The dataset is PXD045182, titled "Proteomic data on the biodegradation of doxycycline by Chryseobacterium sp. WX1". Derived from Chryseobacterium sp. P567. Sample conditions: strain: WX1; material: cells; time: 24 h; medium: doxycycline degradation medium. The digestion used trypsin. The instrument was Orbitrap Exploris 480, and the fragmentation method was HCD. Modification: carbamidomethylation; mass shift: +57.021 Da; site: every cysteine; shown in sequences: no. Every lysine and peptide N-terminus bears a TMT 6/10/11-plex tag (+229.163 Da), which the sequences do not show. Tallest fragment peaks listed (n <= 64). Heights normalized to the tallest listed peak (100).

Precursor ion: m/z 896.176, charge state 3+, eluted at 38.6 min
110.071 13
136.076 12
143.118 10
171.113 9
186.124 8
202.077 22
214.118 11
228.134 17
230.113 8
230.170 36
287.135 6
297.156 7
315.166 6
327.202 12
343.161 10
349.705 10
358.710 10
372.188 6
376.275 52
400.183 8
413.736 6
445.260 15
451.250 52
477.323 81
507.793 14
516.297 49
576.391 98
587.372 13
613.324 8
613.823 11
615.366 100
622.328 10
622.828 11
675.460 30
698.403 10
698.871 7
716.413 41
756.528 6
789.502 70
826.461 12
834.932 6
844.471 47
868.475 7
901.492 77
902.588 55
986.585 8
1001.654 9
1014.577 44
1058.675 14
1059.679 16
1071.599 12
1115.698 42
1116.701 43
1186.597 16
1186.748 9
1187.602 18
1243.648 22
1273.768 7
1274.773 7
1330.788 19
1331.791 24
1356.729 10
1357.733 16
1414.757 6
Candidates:
- GSAAVTQGIGDGLGSAGGVINVVTK: 99%
Cleavages seen: 20 of 24
Measured neutral mass: 2685.506 Da
Residues whose order the peaks leave open: G1-A3, D11-G12, S15-A16
Annotation: {"internal-AV-CO": 143.12, "internal-AV": 171.11, "internal-NV-CO": 186.12, "internal-NV": 214.12, "internal-IN": 228.13, "internal-TQ": 230.11, "cleaved tag": 230.17, "internal-TQG": 287.14, "internal-GLGS": 315.17, "internal-VIN": 327.20, "internal-GIGD": 343.16, "y(1)": 376.28, "b(3)": 445.26, "y(2)": 477.32, "b(4)": 516.30, "y(3)": 576.39, "a(5)": 587.37, "b(5)": 615.37, "y(4)": 675.46, "b(6)-H2O": 698.40, "b(6)": 716.41, "y(5)": 789.50, "b(7)-H2O": 826.46, "b(7)": 844.47, "b(8)": 901.49, "y(6)": 902.59, "a(9)": 986.59, "y(7)": 1001.65, "b(9)": 1014.58, "y(8)": 1058.68, "y(8) iso1": 1059.68, "b(10)": 1071.60, "y(9)": 1115.70, "y(9) iso1": 1116.70, "b(12)": 1243.65, "y(11)": 1273.77, "y(11) iso1": 1274.77, "y(12)": 1330.79, "y(12) iso1": 1331.79, "b(13)": 1356.73}